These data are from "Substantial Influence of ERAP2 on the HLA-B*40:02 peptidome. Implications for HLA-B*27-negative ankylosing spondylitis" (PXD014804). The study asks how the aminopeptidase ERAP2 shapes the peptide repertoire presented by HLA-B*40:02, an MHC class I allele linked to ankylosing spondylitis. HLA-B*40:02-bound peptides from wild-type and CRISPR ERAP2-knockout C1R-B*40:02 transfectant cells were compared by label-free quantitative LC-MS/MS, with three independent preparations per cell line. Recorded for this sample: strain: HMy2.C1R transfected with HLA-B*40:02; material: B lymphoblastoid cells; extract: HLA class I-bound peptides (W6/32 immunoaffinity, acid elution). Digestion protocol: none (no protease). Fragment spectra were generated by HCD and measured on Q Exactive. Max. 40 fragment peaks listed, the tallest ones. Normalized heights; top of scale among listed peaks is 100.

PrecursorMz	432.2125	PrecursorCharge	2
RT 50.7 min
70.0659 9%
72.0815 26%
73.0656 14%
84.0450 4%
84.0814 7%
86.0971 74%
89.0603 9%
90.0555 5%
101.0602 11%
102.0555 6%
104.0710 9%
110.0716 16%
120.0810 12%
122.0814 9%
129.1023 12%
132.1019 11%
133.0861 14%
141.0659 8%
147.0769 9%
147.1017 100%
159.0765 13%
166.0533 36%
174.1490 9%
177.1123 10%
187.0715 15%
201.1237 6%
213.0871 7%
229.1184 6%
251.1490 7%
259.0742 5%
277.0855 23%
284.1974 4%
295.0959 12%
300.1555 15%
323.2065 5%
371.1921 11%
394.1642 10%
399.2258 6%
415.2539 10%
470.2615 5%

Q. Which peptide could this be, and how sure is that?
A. ADIAVVEM[Oxidation], probability 99%

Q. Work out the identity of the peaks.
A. 166.0533 (y1 +M[Oxidation]), 295.0959 (y2 +E), 394.1642 (y3 +V), 187.0715 (b2 +AD), 300.1555 (b3 +I), 371.1921 (b4 +A), 470.2615 (b5 +V), 277.0855 (y2-H2O), 159.0765 (a2), 201.1237 (DI-CO internal), 229.1184 (DI internal), 284.1974 (IAV internal), 399.2258 (DIAV internal), 72.0815 (imm V), 84.0450 (imm E-H2O), 86.0971 (imm L/I), 102.0555 (imm E)

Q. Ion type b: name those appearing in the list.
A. b2, b3, b4 and b5.